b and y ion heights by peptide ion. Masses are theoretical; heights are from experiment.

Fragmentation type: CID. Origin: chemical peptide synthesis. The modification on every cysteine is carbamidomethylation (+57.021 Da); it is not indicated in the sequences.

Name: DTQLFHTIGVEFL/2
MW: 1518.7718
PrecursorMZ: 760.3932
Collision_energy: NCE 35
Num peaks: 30
217.082 1 b2
279.170 9 y2
345.140 1 b3
408.213 22 y3
422.203 1 b7 2+
458.225 2 b4
458.250 2 y8 2+
507.256 2 b9 2+
507.281 2 y4
556.790 5 b10 2+
564.303 6 y5
588.327 1 y10 2+
605.293 2 b5
621.312 20 b11 2+
652.356 2 y11 2+
677.387 5 y6
694.846 37 b12 2+
702.880 2 y12 2+
742.352 12 b6
778.435 1 y7
843.400 3 b7
915.493 3 y8
956.484 17 b8
1013.505 6 b9
1062.562 3 y9
1112.573 100 b10
1175.646 2 y10
1241.616 27 b11
1303.704 1 y11
1388.684 1 b12

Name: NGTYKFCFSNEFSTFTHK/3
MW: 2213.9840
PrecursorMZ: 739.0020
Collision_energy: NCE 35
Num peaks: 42
273.119 1 b3
284.172 1 y2
317.171 1 y5 2+
356.177 2 b6 2+
385.219 2 y3
434.222 4 y7 2+
436.183 1 b4
436.192 1 b7 2+
498.743 3 y8 2+
532.288 7 y4
553.242 2 b9 2+
555.764 6 y9 2+
564.278 4 b5
599.280 9 y10 2+
610.264 7 b10 2+
633.336 11 y5
672.815 16 y11 2+
674.785 27 b11 2+
711.346 18 b6
720.367 100 y6
748.319 2 b12 2+
752.830 2 y12 2+
791.835 6 b13 2+
826.364 12 y13 2+
842.359 4 b14 2+
867.436 21 y7
871.377 10 b7
890.412 10 y14 2+
966.417 4 b16 2+
971.943 21 y15 2+
996.479 6 y8
1018.445 4 b8
1022.467 10 y16 2+
1034.947 11 b17 2+
1050.978 5 y17 2+
1105.477 4 b9
1110.521 3 y9
1197.553 1 y10
1219.520 2 b10
1344.622 1 y11
1348.563 4 b11
1931.827 1 b16

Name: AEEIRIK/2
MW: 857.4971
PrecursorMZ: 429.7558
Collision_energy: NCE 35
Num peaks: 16
147.113 15 y1
201.087 49 b2
260.197 20 y2
265.195 2 y4 2+
300.161 8 b5 2+
329.716 53 y5 2+
330.130 53 b3
356.703 7 b6 2+
394.237 33 y6 2+
416.298 40 y3
443.214 4 b4
529.382 49 y4
599.315 17 b5
658.425 100 y5
712.399 32 b6
787.467 4 y6

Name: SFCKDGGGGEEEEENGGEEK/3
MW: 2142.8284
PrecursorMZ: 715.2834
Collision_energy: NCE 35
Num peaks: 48
203.103 1 y3 2+
235.108 17 b2
260.124 3 y5 2+
262.120 3 b4 2+
276.155 22 y2
317.146 3 y6 2+
319.634 4 b5 2+
395.138 18 b3
405.166 9 b8 2+
405.198 9 y3
433.677 5 b9 2+
446.188 17 y8 2+
462.219 28 y4
498.198 19 b10 2+
519.241 40 y5
523.233 11 b4
562.719 41 b11 2+
575.231 22 y10 2+
627.241 49 b12 2+
633.284 42 y6
638.260 36 b5
639.752 23 y11 2+
691.762 100 b13 2+
695.282 33 b6
725.284 3 y14 2+
752.303 17 b7
753.795 23 y15 2+
756.283 63 b14 2+
762.326 53 y7
809.325 13 b8
811.308 17 y16 2+
813.305 36 b15 2+
841.815 7 b16 2+
866.346 21 b9
870.326 9 b17 2+
891.369 42 y8
934.847 12 b18 2+
995.389 35 b10
1020.412 41 y9
1028.905 3 y19 2+
1124.431 18 b11
1149.454 11 y10
1253.474 12 b12
1278.497 1 y11
1335.518 1 y12
1382.516 1 b13
1392.540 2 y13
1511.559 2 b14

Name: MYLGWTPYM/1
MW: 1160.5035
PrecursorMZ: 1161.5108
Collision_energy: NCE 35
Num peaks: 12
408.195 3 b3
410.174 18 y3
465.217 2 b4
511.222 40 y4
651.296 9 b5
697.301 4 y5
752.344 100 b6
754.323 4 y6
849.396 7 b7
867.407 28 y7
1012.460 20 b8
1030.470 2 y8

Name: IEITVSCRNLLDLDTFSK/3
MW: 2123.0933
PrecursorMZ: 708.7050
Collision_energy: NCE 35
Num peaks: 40
234.145 1 y2
243.134 10 b2
299.148 1 y5 2+
356.218 3 b3
381.213 1 y3
413.203 1 y7 2+
457.266 2 b4
469.745 1 y8 2+
480.253 1 b8 2+
482.261 3 y4
526.287 1 y9 2+
537.274 6 b9 2+
556.334 5 b5
583.309 1 y10 2+
593.816 29 b10 2+
597.288 4 y5
643.366 3 b6
650.358 9 b11 2+
661.359 3 y11 2+
710.372 1 y6
741.375 6 y12 2+
764.414 3 b13 2+
784.891 38 y13 2+
803.397 1 b7
825.399 24 y7
834.425 19 y14 2+
872.451 1 b15 2+
884.949 47 y15 2+
938.483 17 y8
941.491 100 y16 2+
959.498 1 b8
989.501 1 b17 2+
1006.012 9 y17 2+
1051.567 1 y9
1073.541 2 b9
1165.610 1 y10
1186.625 2 b10
1414.736 1 b12
1568.774 1 y13
1642.847 1 b14

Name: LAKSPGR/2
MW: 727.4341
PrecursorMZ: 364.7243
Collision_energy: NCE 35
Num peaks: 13
175.119 5 y1
185.128 13 b2
232.140 1 y2
249.158 1 b5 2+
272.664 100 y5 2+
308.182 33 y6 2+
313.223 12 b3
329.193 45 y3
400.255 15 b4
416.225 88 y4
544.320 48 y5
554.330 2 b6
615.357 11 y6

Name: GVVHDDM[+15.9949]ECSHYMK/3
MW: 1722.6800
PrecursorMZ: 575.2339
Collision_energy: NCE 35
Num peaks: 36
197.116 1 b4 2+
221.112 1 y3 2+
256.166 3 b3
278.153 6 y2
312.143 1 b6 2+
333.157 2 y5 2+
385.661 2 b7 2+
393.224 8 b4
413.173 9 y6 2+
441.217 15 y3
450.182 10 b8 2+
477.694 4 y7 2+
508.251 8 b5
530.197 5 b9 2+
551.212 26 y8 2+
578.276 1 y4
608.725 6 y9 2+
623.278 13 b6
642.243 14 b11 2+
665.308 18 y5
666.239 43 y10 2+
723.774 29 b12 2+
734.768 100 y11 2+
770.314 9 b7
784.302 65 y12 2+
789.294 41 b13 2+
825.338 10 y6
833.837 6 y13 2+
899.356 11 b8
954.381 4 y7
1059.387 1 b9
1101.416 1 y8
1146.419 1 b10
1216.443 2 y9
1283.478 1 b11
1331.470 1 y10

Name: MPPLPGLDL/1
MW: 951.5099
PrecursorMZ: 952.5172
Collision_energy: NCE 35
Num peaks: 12
326.153 2 b3
360.213 1 y3
417.234 1 y4
439.237 7 b4
514.287 100 y5
536.290 1 b5
593.312 4 b6
627.371 2 y6
706.396 24 b7
724.424 24 y7
821.423 41 b8
821.477 41 y8

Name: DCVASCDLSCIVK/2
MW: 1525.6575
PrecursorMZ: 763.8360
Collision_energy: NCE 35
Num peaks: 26
246.181 4 y2
276.065 11 b2
359.265 18 y3
360.210 4 y6 2+
375.133 32 b3
446.170 25 b4
519.296 41 y4
533.202 11 b5
541.254 3 y9 2+
576.773 3 y10 2+
606.328 50 y5
626.307 20 y11 2+
693.233 10 b6
706.323 13 y12 2+
719.412 18 y6
808.260 7 b7
834.439 24 y7
921.344 32 b8
994.470 41 y8
1008.376 34 b9
1081.502 100 y9
1152.539 100 y10
1168.407 8 b10
1251.607 27 y11
1281.491 15 b11
1380.559 46 b12